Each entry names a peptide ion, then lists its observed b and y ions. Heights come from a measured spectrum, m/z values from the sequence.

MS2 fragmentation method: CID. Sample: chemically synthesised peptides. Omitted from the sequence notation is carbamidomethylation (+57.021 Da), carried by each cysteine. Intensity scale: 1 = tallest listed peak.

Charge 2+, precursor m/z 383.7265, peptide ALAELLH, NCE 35
    156.077=0.030 [y1]
    185.128=0.370 [b2]
    256.166=0.050 [b3]
    269.161=0.030 [y2]
    291.666=0.020 [y5^2+]
    348.208=0.040 [y6^2+]
    498.292=0.020 [b5]
    511.287=0.090 [y4]
    582.325=1.000 [y5]
    611.376=0.010 [b6]

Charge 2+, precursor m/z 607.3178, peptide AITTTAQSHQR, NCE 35
    175.119=0.010 [y1]
    185.128=0.040 [b2]
    286.176=0.070 [b3]
    303.178=0.130 [y2]
    363.686=0.020 [y6^2+]
    414.210=0.050 [y7^2+]
    440.236=0.110 [y3]
    456.233=0.040 [b9^2+]
    464.733=0.210 [y8^2+]
    488.271=0.030 [b5]
    515.257=1.000 [y9^2+]
    527.268=0.240 [y4]
    559.309=0.040 [b6]
    571.799=0.050 [y10^2+]
    655.327=0.280 [y5]
    687.367=0.020 [b7]
    726.364=0.380 [y6]
    774.399=0.020 [b8]
    827.412=0.280 [y7]
    911.458=0.100 [b9]
    928.460=0.170 [y8]
    1029.507=0.170 [y9]
    1039.517=0.060 [b10]

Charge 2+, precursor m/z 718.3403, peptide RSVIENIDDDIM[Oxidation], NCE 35
    279.137=0.070 [y2]
    343.209=0.050 [b3]
    394.164=0.040 [y3]
    456.293=0.190 [b4]
    509.191=0.070 [y4]
    579.275=0.140 [b10^2+]
    585.336=0.170 [b5]
    624.218=0.270 [y5]
    635.817=0.090 [b11^2+]
    699.378=0.140 [b6]
    737.302=0.060 [y6]
    812.462=0.500 [b7]
    851.345=0.110 [y7]
    927.489=0.130 [b8]
    980.388=0.170 [y8]
    1042.516=0.100 [b9]
    1093.472=0.060 [y9]
    1157.543=0.290 [b10]
    1192.540=0.010 [y10]
    1270.627=1.000 [b11]

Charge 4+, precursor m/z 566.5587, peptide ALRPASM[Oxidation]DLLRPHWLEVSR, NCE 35
    255.163=0.035 [b5^2+]
    262.151=0.024 [y2]
    341.230=0.047 [b3]
    341.851=0.012 [y8^3+]
    361.219=0.106 [y3]
    372.197=0.012 [b7^2+]
    395.216=0.071 [y6^2+]
    429.711=0.024 [b8^2+]
    463.746=0.024 [y7^2+]
    469.274=0.165 [y11^3+]
    486.253=0.059 [b9^2+]
    490.262=0.447 [y4]
    492.270=0.106 [b13^3+]
    507.616=0.024 [y12^3+]
    509.319=0.047 [b5]
    512.272=0.035 [y8^2+]
    542.795=0.024 [b10^2+]
    554.296=0.106 [b14^3+]
    556.628=0.035 [y13^3+]
    585.638=0.024 [y14^3+]
    590.323=0.047 [y9^2+]
    591.991=0.129 [b15^3+]
    596.352=0.047 [b6]
    603.346=0.365 [y5]
    620.845=0.035 [b11^2+]
    635.005=0.094 [b16^3+]
    641.668=0.094 [y16^3+]
    646.865=0.353 [y10^2+]
    668.028=0.024 [b17^3+]
    669.372=0.012 [b12^2+]
    693.702=0.141 [y17^3+]
    697.039=0.024 [b18^3+]
    703.407=0.106 [y11^2+]
    731.397=0.035 [y18^3+]
    737.901=1.000 [b13^2+]
    743.387=0.035 [b7]
    760.920=0.177 [y12^2+]
    789.425=0.059 [y6]
    830.941=0.047 [b14^2+]
    834.438=0.012 [y13^2+]
    858.414=0.094 [b8]

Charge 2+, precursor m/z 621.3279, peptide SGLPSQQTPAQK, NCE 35
    258.145=0.020 [b3]
    443.261=0.130 [y4]
    444.233=0.020 [y8^2+]
    492.759=1.000 [y9^2+]
    544.309=0.050 [y5]
    549.301=0.070 [y10^2+]
    570.288=0.010 [b6]
    672.367=0.030 [y6]
    698.347=0.020 [b7]
    799.394=0.070 [b8]
    800.426=0.030 [y7]
    887.458=0.020 [y8]
    967.484=0.010 [b10]
    984.511=0.120 [y9]
    1095.543=0.030 [b11]

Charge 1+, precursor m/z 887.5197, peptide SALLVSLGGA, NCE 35
    272.160=0.031 [b3]
    385.245=0.125 [b4]
    404.214=0.109 [y5]
    484.313=0.609 [b5]
    503.282=0.156 [y6]
    571.345=0.328 [b6]
    616.366=0.156 [y7]
    684.429=0.984 [b7]
    729.451=0.141 [y8]
    741.451=1.000 [b8]
    798.472=0.812 [b9]
    800.488=0.047 [y9]

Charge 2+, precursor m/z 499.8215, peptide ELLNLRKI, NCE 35
    243.134=0.300 [b2]
    260.197=0.100 [y2]
    322.216=0.160 [y5^2+]
    356.218=0.050 [b3]
    370.227=0.110 [b6^2+]
    378.758=0.630 [y6^2+]
    416.298=0.270 [y3]
    434.274=1.000 [b7^2+]
    435.300=0.640 [y7^2+]
    470.261=0.110 [b4]
    529.382=0.230 [y4]
    583.345=0.030 [b5]
    643.425=0.490 [y5]
    739.446=0.190 [b6]
    756.509=0.510 [y6]
    867.541=0.120 [b7]
    869.593=0.020 [y7]

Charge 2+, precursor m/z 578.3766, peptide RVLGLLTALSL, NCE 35
    219.134=0.230 [y2]
    332.218=0.060 [y3]
    369.261=0.030 [b3]
    377.253=0.020 [b7^2+]
    412.771=0.190 [b8^2+]
    426.282=0.040 [b4]
    469.313=0.660 [b9^2+]
    504.303=0.530 [y5]
    512.829=1.000 [b10^2+]
    539.366=0.150 [b5]
    617.387=0.100 [y6]
    652.450=0.160 [b6]
    753.498=0.130 [b7]
    787.492=0.020 [y8]
    824.535=0.330 [b8]
    900.576=0.020 [y9]
    937.619=0.620 [b9]
    1024.651=0.060 [b10]

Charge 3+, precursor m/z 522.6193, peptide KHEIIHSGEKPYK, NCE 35
    266.161=0.010 [b2]
    379.719=0.070 [b6^2+]
    404.714=0.030 [y7^2+]
    407.229=0.020 [y3]
    423.235=0.020 [b7^2+]
    508.288=0.020 [b4]
    535.324=0.020 [y4]
    586.327=0.020 [y10^2+]
    621.372=0.020 [b5]
    650.848=0.110 [y11^2+]
    710.373=0.250 [b12^2+]
    719.378=1.000 [y12^2+]
    721.388=0.030 [y6]
    808.420=0.050 [y7]

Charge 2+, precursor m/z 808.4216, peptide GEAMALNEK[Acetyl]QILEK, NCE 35
    258.108=0.130 [b3]
    276.155=0.170 [y2]
    389.239=0.490 [y3]
    460.186=0.150 [b5]
    465.269=0.060 [y7^2+]
    493.734=0.050 [b9^2+]
    502.324=0.330 [y4]
    522.290=0.010 [y8^2+]
    557.763=0.070 [b10^2+]
    573.270=0.310 [b6]
    578.832=0.120 [y9^2+]
    614.306=0.110 [b11^2+]
    630.382=0.410 [y5]
    670.848=0.160 [b12^2+]
    679.871=0.240 [y11^2+]
    687.313=0.440 [b7]
    715.390=0.280 [y12^2+]
    735.369=0.120 [b13^2+]
    779.911=1.000 [y13^2+]
    800.488=0.970 [y6]
    816.356=0.090 [b8]
    929.530=0.320 [y7]
    986.461=0.170 [b9]
    1043.573=0.970 [y8]
    1114.520=0.190 [b10]
    1156.657=0.470 [y9]
    1227.694=0.970 [y10]
    1340.688=0.470 [b12]
    1358.735=0.040 [y11]
    1469.730=0.410 [b13]

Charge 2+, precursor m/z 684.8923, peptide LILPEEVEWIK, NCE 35
    227.175=0.150 [b2]
    340.259=0.140 [b3]
    446.276=0.020 [y3]
    515.266=0.400 [y8^2+]
    571.808=0.840 [y9^2+]
    575.319=0.040 [y4]
    628.350=0.070 [y10^2+]
    674.387=0.020 [y5]
    794.466=0.030 [b7]
    803.430=0.030 [y6]
    923.508=0.020 [b8]
    932.472=0.030 [y7]
    1029.525=1.000 [y8]
    1109.588=0.020 [b9]
    1142.609=0.290 [y9]
    1222.672=0.030 [b10]